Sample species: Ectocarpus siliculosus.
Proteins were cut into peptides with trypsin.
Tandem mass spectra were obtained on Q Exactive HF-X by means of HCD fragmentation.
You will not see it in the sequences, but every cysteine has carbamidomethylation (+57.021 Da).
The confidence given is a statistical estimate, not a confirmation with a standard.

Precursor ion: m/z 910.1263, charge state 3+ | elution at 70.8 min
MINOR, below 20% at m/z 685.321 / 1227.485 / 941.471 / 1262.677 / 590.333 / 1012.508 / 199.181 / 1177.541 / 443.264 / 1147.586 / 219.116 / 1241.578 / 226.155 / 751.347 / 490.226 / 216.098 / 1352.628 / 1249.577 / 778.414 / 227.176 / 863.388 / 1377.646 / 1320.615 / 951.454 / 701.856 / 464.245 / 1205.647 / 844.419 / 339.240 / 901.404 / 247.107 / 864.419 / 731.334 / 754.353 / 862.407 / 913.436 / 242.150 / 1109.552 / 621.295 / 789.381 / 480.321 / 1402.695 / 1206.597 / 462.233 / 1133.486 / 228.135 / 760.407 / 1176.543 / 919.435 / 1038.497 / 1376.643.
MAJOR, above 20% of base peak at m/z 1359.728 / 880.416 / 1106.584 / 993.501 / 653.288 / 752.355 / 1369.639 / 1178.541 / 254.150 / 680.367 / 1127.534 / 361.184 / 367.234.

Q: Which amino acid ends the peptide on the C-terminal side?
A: Arginine, symbol R.

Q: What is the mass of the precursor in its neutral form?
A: Applying (m/z − 1.00728) × 3 yields 2727.357 Da.

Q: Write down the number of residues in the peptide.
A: Number of residues: 24.

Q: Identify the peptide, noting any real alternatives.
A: KSQVFSTYADNQPGVLIQVYEGER
Assignment confidence: confident

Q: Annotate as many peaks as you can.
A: 199.18 int(LI-CO), 216.10 int(SQ), 227.18 int(LI), 228.14 int(QV), 242.15 int(IQ), 254.15 int(PGV), 361.18 y3+, 367.23 int(PGVL), 443.26 b4+, 462.23 b8-H2O++, 480.32 int(PGVLI), 490.23 y4+, 590.33 b5+, 621.30 b11++, 653.29 y5+, 680.37 y12++, 685.32 b12++, 752.36 y6+, 760.41 b7-H2O+, 778.41 b7+, 862.41 y7-H2O+, 863.39 y7-NH3+, 880.42 y7+, 941.47 b8+, 993.50 y8+, 1012.51 b9+, 1106.58 y9+, 1127.53 b10+, 1205.65 y10+, 1241.58 b11+, 1262.68 y11+, 1352.63 b12-NH3+, 1359.73 y12+, 1369.64 b12+

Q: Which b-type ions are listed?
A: b4, b5, b7, b8, b9, b10, b11 and b12.